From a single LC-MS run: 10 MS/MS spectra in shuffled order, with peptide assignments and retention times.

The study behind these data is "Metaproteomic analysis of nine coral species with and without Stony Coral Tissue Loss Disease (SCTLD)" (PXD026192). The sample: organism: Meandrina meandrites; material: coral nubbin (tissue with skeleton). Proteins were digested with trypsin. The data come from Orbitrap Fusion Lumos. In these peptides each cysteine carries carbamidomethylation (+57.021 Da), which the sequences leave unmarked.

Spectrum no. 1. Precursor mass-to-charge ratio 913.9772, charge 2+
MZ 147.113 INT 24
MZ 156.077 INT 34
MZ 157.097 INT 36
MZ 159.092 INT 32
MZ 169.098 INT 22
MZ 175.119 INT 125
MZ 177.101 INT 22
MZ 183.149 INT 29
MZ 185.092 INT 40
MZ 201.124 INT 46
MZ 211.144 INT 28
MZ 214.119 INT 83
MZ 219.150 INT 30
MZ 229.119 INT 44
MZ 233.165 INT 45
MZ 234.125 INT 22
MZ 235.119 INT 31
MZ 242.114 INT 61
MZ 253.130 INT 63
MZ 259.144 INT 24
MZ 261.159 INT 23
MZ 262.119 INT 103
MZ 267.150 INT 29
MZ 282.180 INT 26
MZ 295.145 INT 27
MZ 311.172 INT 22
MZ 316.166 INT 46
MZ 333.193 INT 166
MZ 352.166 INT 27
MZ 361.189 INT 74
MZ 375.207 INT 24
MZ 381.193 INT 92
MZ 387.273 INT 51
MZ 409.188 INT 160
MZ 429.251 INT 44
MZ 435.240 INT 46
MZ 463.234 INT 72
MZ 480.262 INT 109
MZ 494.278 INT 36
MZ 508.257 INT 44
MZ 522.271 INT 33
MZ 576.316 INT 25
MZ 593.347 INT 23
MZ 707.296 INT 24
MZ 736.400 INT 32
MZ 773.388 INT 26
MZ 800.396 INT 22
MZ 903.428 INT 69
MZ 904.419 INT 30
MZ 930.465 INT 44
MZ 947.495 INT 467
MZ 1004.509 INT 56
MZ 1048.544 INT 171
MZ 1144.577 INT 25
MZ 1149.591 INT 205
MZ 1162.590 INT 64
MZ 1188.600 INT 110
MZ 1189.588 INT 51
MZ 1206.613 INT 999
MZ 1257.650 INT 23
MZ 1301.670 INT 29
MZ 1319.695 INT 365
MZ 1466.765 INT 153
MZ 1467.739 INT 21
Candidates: {"VGGFFIGTTPNGYELVR": "confident"}
Marked peaks:
175.12: y1
387.27: y3
736.40: y6
947.50: y8
1048.54: y9
1149.59: y10
1206.61: y11
1319.70: y12
1466.77: y13
157.10: b2
214.12: b3
361.19: b4
508.26: b5
930.47: y8-NH3
1188.60: y11-H2O
1189.59: y11-NH3
333.19: a4
480.26: a5
233.17: int(FI-CO)
261.16: int(FI)
262.12: int(GGF)
267.15: int(FF-CO)
295.15: int(FF)
352.17: int(GFF)
409.19: int(GGFF)
Recorded at 57.2 min

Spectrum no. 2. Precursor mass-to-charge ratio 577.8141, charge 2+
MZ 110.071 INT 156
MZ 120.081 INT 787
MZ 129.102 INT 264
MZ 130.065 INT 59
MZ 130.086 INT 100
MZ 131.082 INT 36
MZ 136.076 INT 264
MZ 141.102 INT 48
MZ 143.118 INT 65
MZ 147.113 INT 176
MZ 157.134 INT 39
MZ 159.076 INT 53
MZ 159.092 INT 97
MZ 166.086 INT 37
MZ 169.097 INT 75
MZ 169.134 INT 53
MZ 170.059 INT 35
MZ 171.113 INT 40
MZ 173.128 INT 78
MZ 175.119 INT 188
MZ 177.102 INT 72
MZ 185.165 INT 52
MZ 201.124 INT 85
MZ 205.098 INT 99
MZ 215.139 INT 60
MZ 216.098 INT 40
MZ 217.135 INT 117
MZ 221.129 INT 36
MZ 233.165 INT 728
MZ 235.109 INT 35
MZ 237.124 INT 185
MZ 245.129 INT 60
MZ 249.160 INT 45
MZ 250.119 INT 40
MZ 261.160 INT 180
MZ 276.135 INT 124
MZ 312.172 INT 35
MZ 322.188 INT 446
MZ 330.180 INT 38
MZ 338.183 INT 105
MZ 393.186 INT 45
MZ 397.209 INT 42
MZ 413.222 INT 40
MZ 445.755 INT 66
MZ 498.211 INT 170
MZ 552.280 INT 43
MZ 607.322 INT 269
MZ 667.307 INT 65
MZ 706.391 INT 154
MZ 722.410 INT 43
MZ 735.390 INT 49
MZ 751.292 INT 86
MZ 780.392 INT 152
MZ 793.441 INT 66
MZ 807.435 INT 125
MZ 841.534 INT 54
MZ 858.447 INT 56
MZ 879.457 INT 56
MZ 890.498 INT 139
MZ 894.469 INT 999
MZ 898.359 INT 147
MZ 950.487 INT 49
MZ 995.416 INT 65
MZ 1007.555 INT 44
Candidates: {"FISTVGIDFR": "confident"}
Marked peaks:
175.12: y1
322.19: y2
607.32: y5
706.39: y6
807.44: y7
894.47: y8
1007.56: y9
261.16: b2
330.18: b3-H2O
233.17: a2
143.12: int(GI-CO)
171.11: int(GI)
173.13: int(IS-CO)
201.12: int(IS)
120.08: imm. F
Recorded at 49.1 min

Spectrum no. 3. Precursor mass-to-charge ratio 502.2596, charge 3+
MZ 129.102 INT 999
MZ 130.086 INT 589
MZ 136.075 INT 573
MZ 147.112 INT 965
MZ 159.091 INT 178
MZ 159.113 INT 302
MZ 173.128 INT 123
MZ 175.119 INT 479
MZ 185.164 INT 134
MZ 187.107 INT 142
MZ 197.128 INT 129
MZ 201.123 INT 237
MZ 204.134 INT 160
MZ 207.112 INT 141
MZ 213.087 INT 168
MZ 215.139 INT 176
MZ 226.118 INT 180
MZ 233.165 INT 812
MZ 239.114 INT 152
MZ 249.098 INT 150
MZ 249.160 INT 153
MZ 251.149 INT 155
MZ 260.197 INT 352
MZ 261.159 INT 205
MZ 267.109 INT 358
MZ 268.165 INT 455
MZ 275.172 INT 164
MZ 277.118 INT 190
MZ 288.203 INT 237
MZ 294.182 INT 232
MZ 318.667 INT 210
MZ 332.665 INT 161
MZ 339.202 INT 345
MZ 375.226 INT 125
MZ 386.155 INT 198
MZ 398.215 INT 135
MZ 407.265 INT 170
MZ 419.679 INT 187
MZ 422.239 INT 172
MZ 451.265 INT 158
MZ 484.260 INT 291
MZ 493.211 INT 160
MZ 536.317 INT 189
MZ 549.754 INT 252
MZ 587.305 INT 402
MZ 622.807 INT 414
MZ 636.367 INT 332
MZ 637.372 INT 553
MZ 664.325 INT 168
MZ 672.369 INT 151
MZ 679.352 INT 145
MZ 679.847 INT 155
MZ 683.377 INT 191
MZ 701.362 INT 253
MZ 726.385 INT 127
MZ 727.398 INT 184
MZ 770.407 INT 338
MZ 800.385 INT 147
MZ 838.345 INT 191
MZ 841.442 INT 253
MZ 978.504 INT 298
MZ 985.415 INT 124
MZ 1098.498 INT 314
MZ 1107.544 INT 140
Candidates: {"FLHEHASFEFLK": "confident"}
Marked peaks:
147.11: y1
260.20: y2
407.27: y3
204.13: y3++
683.38: y5
770.41: y6
841.44: y7
978.50: y8
1107.54: y9
622.81: y10++
679.35: y11++
261.16: b2
398.22: b3
664.33: b5
332.67: b5++
1098.50: b9
549.75: b9++
129.10: y1-H2O
130.09: y1-NH3
233.17: a2
679.85: y11++ 13C
Recorded at 45.4 min

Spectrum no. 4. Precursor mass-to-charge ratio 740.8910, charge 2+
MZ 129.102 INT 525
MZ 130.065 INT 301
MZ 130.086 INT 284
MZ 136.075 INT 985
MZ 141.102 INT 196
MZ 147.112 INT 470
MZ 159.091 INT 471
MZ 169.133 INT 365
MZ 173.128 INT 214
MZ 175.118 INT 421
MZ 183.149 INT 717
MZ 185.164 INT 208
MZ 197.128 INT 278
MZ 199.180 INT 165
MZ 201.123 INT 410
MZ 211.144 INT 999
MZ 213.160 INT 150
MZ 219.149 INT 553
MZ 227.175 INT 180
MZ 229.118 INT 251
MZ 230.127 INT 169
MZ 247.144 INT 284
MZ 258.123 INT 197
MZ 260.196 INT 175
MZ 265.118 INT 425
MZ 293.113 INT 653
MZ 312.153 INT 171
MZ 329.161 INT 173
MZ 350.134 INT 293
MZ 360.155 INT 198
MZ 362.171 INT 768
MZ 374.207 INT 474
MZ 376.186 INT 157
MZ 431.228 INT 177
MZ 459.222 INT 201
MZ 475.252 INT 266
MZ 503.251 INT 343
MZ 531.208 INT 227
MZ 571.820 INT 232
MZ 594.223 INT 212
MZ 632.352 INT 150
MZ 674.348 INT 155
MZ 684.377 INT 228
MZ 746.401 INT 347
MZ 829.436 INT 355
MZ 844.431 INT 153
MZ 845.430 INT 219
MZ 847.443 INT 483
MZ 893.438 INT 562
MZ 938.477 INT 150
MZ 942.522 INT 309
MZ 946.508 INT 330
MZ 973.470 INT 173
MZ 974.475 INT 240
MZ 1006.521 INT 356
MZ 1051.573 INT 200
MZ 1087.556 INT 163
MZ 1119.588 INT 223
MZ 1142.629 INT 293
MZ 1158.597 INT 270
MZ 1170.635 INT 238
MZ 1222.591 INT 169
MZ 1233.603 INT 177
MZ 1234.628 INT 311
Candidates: {"VFDLLM(ox)NGSDLIK": "confident"}
Marked peaks:
147.11: y1
260.20: y2
632.35: y6
746.40: y7
893.44: y8
1006.52: y9
1119.59: y10
1234.63: y11
247.14: b2
362.17: b3
475.25: b4
129.10: y1-H2O
130.09: y1-NH3
829.44: y8-CH4SO
942.52: y9-CH4SO
1170.64: y11-CH4SO
219.15: a2
374.21: int(LLM(ox))
376.19: int(FDL)
Recorded at 57.6 min

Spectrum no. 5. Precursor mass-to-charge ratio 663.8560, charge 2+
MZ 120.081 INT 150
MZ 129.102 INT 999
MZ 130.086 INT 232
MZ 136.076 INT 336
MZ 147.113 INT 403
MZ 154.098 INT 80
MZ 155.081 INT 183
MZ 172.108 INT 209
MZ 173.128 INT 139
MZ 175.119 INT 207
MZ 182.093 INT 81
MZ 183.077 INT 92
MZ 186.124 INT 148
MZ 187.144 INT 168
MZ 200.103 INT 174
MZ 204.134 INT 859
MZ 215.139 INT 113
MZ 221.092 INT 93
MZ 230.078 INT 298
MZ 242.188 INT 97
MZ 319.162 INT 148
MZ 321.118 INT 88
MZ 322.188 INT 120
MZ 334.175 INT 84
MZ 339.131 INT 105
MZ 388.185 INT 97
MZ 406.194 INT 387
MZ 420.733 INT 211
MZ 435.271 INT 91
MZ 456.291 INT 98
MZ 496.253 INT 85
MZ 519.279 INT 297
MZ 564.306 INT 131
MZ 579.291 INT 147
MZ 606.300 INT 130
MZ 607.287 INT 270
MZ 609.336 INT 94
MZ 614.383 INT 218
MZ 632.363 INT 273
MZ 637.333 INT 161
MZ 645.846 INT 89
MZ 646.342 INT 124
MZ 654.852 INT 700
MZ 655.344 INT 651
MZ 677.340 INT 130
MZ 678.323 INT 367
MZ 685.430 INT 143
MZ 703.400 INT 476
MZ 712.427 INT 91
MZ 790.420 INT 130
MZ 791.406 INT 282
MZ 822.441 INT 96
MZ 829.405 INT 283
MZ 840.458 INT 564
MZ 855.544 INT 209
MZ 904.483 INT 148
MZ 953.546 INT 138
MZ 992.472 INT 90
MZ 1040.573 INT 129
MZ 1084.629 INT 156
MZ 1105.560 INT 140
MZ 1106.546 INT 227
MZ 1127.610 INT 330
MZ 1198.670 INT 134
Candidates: {"QASSLHSLIADGK": "confident"}
Marked peaks:
147.11: y1
204.13: y2
319.16: y3
703.40: y7
840.46: y8
420.73: y8++
953.55: y9
1040.57: y10
1127.61: y11
564.31: y11++
200.10: b2
129.10: y1-H2O
130.09: y1-NH3
186.12: y2-H2O
822.44: y8-H2O
182.09: b2-H2O
183.08: b2-NH3
606.30: b6-H2O
607.29: b6-NH3
1105.56: b11-H2O
1106.55: b11-NH3
172.11: a2
654.85: p-H2O++
655.34: p-NH3++
Recorded at 32.4 min

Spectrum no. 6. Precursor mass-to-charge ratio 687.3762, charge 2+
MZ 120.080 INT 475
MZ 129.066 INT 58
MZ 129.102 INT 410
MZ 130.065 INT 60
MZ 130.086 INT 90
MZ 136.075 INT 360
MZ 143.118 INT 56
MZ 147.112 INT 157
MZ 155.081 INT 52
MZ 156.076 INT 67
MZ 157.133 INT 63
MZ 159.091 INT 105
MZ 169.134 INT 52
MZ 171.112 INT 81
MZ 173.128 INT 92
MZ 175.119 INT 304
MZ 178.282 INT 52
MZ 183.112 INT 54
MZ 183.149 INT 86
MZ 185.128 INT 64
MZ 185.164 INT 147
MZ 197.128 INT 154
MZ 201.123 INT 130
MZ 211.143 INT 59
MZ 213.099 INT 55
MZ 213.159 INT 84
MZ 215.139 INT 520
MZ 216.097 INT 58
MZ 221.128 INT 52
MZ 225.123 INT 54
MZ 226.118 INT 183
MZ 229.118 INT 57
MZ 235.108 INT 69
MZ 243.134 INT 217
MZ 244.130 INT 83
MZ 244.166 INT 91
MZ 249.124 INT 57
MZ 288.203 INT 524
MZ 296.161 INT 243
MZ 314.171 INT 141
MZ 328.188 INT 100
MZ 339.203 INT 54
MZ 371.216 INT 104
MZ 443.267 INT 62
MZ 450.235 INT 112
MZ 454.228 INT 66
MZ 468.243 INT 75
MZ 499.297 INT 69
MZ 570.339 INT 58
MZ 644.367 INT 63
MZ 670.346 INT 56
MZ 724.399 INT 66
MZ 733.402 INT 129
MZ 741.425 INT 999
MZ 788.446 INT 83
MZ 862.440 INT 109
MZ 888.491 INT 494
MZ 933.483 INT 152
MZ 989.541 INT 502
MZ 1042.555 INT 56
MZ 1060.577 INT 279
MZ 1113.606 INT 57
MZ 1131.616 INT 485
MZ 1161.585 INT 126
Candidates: {"LVDLAEYAPNLR": "confident"}
Marked peaks:
175.12: y1
288.20: y2
499.30: y4
570.34: y5
733.40: y6
862.44: y7
933.48: y8
1161.59: y10
213.16: b2
328.19: b3
185.16: a2
296.16: int(LAE-H2O)
314.17: int(LAE)
136.08: imm. Y
Recorded at 52.3 min

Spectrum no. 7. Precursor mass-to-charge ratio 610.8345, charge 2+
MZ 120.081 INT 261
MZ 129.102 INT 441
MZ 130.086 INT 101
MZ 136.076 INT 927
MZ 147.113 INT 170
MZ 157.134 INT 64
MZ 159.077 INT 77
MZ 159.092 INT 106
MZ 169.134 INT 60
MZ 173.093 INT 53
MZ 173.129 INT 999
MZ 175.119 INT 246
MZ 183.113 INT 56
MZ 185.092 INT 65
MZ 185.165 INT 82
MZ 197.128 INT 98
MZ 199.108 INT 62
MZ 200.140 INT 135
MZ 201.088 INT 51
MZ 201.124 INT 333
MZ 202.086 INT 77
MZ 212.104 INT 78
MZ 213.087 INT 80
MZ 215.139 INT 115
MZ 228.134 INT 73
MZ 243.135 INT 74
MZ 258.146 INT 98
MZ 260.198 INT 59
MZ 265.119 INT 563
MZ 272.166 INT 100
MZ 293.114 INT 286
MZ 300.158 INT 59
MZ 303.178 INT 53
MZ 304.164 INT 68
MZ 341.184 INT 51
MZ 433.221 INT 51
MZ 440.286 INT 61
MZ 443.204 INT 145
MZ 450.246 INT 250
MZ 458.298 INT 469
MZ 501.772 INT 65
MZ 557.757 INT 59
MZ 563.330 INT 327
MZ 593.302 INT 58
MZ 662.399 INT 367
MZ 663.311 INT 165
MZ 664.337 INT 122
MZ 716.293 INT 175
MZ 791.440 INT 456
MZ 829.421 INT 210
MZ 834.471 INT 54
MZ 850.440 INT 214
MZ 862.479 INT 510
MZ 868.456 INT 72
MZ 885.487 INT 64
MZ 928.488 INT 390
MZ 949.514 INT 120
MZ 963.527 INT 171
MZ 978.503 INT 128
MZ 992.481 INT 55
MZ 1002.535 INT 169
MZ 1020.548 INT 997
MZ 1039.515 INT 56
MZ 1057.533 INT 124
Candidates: {"SLGTAEVIFQR": "confident"}
Marked peaks:
175.12: y1
303.18: y2
450.25: y3
563.33: y4
662.40: y5
791.44: y6
862.48: y7
963.53: y8
1020.55: y9
201.12: b2
258.15: b3
433.22: y3-NH3
1002.54: y9-H2O
501.77: y9-H2O++
183.11: b2-H2O
341.18: b4-H2O
173.13: a2
159.08: int(GT)
173.09: int(TA)
201.09: int(AE)
300.16: int(AEV)
120.08: imm. F
Recorded at 43.0 min

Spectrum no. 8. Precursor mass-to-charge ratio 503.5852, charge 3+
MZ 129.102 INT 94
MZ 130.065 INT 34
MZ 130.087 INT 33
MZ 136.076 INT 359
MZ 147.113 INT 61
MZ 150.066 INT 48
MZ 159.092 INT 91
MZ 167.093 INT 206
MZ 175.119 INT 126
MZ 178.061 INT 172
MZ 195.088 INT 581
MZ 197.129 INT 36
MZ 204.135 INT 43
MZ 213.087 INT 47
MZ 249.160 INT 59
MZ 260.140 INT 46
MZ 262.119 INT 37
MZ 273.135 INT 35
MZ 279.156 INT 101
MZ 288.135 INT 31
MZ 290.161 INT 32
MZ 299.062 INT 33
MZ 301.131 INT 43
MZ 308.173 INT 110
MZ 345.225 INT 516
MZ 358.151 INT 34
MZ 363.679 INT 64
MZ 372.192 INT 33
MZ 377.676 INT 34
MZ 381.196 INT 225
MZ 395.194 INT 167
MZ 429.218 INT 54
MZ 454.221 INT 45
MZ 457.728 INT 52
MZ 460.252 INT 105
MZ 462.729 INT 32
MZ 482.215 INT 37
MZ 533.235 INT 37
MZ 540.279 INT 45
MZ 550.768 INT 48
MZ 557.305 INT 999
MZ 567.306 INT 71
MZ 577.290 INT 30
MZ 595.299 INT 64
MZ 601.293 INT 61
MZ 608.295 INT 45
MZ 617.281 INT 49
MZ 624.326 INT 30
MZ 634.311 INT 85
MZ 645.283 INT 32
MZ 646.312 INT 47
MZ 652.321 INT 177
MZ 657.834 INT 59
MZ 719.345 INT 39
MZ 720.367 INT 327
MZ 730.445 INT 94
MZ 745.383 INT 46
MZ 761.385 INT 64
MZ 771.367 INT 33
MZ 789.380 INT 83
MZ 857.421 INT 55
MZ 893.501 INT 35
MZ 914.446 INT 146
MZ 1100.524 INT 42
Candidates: {"GHLTWGHYPDLGR": "confident"}
Marked peaks:
175.12: y1
345.23: y3
460.25: y4
557.31: y5
279.16: y5++
720.37: y6
857.42: y7
429.22: y7++
914.45: y8
457.73: y8++
1100.52: y9
550.77: y9++
601.29: y10++
657.83: y11++
195.09: b2
308.17: b3
595.30: b5
652.32: b6
789.38: b7
395.19: b7++
540.28: y5-NH3
290.16: b3-H2O
577.29: b5-H2O
634.31: b6-H2O
771.37: b7-H2O
167.09: a2
567.31: a5
624.33: a6
761.39: a7
213.09: int(PD)
260.14: int(TW-CO)
273.14: int(HY-CO)
288.14: int(TW)
301.13: int(HY)
358.15: int(GHY)
482.22: int(TWGH)
136.08: imm. Y
159.09: imm. W
Recorded at 37.2 min

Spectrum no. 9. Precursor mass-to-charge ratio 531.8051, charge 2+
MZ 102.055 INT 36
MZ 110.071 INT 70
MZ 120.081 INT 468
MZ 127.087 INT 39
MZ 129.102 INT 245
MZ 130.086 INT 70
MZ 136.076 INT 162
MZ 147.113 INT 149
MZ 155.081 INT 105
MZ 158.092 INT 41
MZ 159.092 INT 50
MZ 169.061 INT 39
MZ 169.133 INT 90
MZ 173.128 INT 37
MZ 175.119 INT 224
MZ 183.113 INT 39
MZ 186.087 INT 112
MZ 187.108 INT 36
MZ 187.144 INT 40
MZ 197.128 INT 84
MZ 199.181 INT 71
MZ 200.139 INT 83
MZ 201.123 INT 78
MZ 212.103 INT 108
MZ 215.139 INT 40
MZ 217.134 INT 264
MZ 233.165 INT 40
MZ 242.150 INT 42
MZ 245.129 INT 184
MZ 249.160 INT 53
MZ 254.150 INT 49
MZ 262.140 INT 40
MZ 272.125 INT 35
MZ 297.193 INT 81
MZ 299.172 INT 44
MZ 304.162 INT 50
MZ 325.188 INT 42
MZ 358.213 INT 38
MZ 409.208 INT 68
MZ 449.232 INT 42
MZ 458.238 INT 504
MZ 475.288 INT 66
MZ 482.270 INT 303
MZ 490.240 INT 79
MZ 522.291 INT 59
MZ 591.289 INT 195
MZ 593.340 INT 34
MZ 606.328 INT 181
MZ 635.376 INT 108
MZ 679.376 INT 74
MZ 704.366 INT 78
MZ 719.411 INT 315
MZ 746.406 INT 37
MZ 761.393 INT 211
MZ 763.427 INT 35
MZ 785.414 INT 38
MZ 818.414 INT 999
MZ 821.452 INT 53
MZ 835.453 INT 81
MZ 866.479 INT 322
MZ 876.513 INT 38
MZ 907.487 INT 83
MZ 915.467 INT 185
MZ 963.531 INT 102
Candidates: {"VPFIMTGGLK": "confident"}
Marked peaks:
147.11: y1
475.29: y5
606.33: y6
719.41: y7
866.48: y8
963.53: y9
482.27: y9++
197.13: b2
129.10: y1-H2O
130.09: y1-NH3
169.13: a2
358.21: int(PFI)
120.08: imm. F
Recorded at 46.3 min

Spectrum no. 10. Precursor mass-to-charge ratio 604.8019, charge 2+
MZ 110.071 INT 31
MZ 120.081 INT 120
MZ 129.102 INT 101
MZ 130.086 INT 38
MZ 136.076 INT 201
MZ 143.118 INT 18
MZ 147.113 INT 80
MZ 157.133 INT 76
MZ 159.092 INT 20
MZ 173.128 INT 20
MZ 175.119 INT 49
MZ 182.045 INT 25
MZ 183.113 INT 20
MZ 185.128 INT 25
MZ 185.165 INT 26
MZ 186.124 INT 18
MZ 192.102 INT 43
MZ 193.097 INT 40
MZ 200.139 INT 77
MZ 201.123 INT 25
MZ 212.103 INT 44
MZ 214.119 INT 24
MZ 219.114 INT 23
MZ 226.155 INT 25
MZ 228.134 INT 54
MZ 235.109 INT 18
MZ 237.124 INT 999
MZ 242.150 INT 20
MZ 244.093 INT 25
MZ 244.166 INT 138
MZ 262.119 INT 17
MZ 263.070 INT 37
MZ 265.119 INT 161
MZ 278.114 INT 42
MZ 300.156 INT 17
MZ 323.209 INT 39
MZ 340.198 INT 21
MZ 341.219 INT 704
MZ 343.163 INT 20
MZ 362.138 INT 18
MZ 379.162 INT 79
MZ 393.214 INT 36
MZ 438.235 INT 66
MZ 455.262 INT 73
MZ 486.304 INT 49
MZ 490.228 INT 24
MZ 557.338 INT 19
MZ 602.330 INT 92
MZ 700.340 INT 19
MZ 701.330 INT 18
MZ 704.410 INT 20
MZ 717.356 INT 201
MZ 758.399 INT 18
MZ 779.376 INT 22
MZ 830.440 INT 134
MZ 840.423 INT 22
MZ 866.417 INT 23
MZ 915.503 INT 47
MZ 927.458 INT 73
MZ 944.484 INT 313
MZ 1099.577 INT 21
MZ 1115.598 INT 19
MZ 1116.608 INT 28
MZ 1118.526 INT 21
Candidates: {"TYNLDFNPPK": "confident"}
Marked peaks:
147.11: y1
244.17: y2
341.22: y3
455.26: y4
602.33: y5
717.36: y6
830.44: y7
944.48: y8
265.12: b2
379.16: b3
129.10: y1-H2O
130.09: y1-NH3
226.16: y2-H2O
323.21: y3-H2O
438.24: y4-NH3
927.46: y8-NH3
362.14: b3-NH3
237.12: a2
200.14: int(NL-CO)
212.10: int(NP)
228.13: int(NL)
262.12: int(FN)
278.11: int(YN)
343.16: int(NLD)
490.23: int(NLDF)
120.08: imm. F
136.08: imm. Y
Recorded at 41.4 min